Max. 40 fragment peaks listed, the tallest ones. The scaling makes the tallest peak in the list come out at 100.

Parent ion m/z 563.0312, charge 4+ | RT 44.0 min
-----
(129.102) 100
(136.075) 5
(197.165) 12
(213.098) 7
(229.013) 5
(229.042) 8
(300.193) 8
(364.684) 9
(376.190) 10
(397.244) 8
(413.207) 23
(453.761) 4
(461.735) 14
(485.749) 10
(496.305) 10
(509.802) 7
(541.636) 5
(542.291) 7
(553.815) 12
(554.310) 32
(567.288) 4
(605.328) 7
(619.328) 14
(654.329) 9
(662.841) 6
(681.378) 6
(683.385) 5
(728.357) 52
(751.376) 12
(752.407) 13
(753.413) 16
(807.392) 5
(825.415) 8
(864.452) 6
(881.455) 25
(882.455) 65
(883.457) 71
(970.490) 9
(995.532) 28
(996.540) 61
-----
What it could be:
1. KQGGRC[Carbamidomethyl]SPVPGLSSSPSGSPLHG - 0.90
Modified residues: carbamidomethylation on C6; Elemental formula: C93H153N31O32S; Calculated monoisotopic mass: 2248.1019 Da; Matched intensity: 11%; From protein: BCAS3 microtubule associated cell migration factor (BCAS3, Q9H6U6); Protein positions: 474-496; Protein's organism: Homo sapiens
Annotation:
213.098 y2
567.288 y6
654.329 y7
751.376 y8
376.190 y8^2+
970.490 b9
485.749 b9^2+
619.328 b12^2+
662.841 b13^2+

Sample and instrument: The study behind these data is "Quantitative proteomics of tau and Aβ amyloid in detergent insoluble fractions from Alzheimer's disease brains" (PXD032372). The sample material stems from Homo sapiens. Conditions of this sample: material: frontal cortex; clinical group: Alzheimer's disease. Proteolysis: Lys-N. Run on Orbitrap Eclipse, fragmented with HCD.